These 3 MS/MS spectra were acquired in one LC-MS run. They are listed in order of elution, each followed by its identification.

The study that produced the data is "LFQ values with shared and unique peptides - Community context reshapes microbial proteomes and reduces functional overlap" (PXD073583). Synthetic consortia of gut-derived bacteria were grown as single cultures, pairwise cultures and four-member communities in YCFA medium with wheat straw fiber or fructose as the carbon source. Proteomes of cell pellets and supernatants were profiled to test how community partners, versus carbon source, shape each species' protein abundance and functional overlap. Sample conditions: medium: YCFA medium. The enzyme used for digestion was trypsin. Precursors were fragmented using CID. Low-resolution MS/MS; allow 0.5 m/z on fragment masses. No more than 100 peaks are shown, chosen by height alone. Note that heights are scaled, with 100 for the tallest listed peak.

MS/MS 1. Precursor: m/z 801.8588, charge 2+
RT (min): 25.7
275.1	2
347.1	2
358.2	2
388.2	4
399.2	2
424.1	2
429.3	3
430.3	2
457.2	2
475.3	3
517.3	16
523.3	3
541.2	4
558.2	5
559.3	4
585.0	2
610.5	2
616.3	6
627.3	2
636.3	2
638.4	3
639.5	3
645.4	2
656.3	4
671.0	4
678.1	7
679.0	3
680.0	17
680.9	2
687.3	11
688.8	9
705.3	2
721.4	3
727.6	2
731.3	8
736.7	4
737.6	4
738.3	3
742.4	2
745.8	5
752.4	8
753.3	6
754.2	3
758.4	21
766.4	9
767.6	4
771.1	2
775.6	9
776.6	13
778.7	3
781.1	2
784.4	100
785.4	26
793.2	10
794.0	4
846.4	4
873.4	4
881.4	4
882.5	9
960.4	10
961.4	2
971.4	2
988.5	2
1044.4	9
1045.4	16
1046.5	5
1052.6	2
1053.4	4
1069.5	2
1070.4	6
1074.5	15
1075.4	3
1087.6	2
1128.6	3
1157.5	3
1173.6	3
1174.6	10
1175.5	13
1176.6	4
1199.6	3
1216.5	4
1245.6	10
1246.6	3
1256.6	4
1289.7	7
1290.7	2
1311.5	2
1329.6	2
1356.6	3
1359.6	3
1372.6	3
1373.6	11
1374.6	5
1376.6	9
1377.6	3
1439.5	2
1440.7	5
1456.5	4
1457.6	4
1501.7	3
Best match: TQQAEYEN[Deamidated]YQAEK, 90%
Theoretical neutral mass: 1601.6845 Da
Intensity explained: 19%
Source protein: Macrolide transport system ATP-binding/permease protein (SAMN02745229_03644, A0A1M6E1C9)
Order not fixed by the main ion series: E7-N8, A11-K13
Peak labels:
ion	m/z
b3	358.2
b4	429.3
y4	475.3
y8^2	523.3
b5-NH3	541.2
b5	558.2
y5	638.4
y11^2	687.3
b6	721.4
y7	882.5
y8	1045.4
y8 isotope	1046.5
b9	1128.6
y9-NH3	1157.5
y9	1174.6
y10	1245.6
y10 isotope	1246.6
b10	1256.6
y11-NH3	1356.6
y11	1373.6
y11 isotope	1374.6
y12	1501.7

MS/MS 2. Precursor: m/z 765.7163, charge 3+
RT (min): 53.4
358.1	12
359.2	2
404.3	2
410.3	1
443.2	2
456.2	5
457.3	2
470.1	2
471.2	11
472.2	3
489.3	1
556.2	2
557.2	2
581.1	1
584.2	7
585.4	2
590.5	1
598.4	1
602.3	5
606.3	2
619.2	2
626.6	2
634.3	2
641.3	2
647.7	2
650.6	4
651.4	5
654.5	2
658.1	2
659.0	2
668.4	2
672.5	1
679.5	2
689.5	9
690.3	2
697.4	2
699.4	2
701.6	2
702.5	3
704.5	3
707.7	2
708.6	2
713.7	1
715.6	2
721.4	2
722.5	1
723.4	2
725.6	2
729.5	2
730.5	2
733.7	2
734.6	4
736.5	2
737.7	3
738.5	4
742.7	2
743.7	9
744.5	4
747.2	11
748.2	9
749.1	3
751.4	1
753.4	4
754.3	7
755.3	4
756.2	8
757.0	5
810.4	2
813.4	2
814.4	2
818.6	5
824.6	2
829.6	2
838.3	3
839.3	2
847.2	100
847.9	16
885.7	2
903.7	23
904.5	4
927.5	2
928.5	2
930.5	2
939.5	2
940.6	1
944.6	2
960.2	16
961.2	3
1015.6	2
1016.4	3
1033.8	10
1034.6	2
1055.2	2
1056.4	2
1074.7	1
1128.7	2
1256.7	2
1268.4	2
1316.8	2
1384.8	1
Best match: EVM[Oxidation]LLGQNVNSYGTGLPDDKK selected as M+1, 98%
Theoretical neutral mass: 2293.1260 Da
Intensity explained: 44%
Source protein: tRNA-2-methylthio-N(6)-dimethylallyladenosine synthase (miaB, A0A1M5WMC8)
Order not fixed by the main ion series: E1-V2, L5-G6, Q7-V9, N10-K21
Peak labels:
ion	m/z
b3-H2O or y6^2	358.1
b4-H2O	471.2
b4-H2O isotope	472.2
y12^2	647.7
y19^3	689.5
b13-H2O^2	702.5
y15^2	818.6
y16^2 or b16^2	847.2
y17^2	903.7
y18^2	960.2
y19^2	1033.8

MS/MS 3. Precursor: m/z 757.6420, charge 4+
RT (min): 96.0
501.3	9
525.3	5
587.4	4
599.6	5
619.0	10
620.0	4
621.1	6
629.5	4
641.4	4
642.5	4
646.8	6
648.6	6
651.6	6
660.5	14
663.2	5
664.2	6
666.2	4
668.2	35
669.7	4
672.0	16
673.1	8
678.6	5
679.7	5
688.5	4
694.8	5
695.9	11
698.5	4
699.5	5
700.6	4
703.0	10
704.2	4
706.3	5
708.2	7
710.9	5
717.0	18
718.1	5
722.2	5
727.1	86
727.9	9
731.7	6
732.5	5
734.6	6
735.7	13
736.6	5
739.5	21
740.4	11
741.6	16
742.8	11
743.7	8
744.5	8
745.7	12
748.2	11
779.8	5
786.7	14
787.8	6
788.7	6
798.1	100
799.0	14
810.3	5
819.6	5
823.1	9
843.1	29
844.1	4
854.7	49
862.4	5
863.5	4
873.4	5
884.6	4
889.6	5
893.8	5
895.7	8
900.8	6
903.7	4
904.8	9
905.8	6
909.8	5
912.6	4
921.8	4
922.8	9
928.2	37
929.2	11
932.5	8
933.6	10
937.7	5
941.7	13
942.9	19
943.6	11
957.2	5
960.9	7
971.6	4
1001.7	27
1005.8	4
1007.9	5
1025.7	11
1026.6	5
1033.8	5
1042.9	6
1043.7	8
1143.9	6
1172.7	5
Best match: SLDGKPSNLLFM[Oxidation]IAAPDGAADTHLEVLSK selected as M+1, 99%
Theoretical neutral mass: 3025.5430 Da
Intensity explained: 42%
Source protein: PTS system, fructose-specific IIC component (SAMN02745229_00588, A0A1M5TQ28)
Order not fixed by the main ion series: S1-L2, G4-K5, P6-L9, P16-G18, A19-H23, L24-K29
Peak labels:
ion	m/z
b5	501.3
b12^2	660.5
y19^3	668.2
y6	688.5
b13^2	717.0
y14^2	727.1
y16^2	798.1
y17^2	854.7
y26^3	904.8
b9	912.6
b18^2	922.8
y18^2	928.2
y27^3	942.9
y19^2	1001.7
b10	1025.7
b10 isotope	1026.6
b11	1172.7